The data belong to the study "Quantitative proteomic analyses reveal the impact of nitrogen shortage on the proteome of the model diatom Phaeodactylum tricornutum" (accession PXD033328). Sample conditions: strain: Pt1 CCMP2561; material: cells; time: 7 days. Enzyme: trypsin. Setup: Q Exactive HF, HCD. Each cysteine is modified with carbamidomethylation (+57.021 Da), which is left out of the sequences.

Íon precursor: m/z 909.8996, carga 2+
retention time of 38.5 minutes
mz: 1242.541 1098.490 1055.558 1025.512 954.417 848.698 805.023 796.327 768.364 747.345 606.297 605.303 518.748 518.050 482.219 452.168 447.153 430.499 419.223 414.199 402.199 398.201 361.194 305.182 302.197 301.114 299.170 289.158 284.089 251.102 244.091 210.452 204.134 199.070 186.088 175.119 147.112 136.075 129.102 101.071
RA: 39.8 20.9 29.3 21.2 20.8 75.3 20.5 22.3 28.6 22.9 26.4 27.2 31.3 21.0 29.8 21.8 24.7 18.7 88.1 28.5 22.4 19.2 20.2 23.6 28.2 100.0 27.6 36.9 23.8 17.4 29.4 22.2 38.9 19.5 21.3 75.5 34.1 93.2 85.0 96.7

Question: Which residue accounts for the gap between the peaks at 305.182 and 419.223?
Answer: Observed difference: 114.041. Matching residue: asparagine (N). Residue mass: 114.043.

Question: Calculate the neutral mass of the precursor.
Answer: The calculation (m/z − 1.00728) × 2 returns 1817.785 Da.

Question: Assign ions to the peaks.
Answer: 147.112 is y1, 204.134 is y2, 305.182 is y3, 419.223 is y4, 605.303 is y5, 768.364 is y6, 954.417 is y8, 1098.490 is y10, 1242.541 is y12, 299.170 is b3, 414.199 is b4, 129.102 is y1-18, 402.199 is y4-17, 301.114 is int GQD, 101.071 is Imm-Q, 136.075 is Imm-Y

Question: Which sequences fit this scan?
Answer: IGQDYGSGSGEYWNTGK
Conf.: high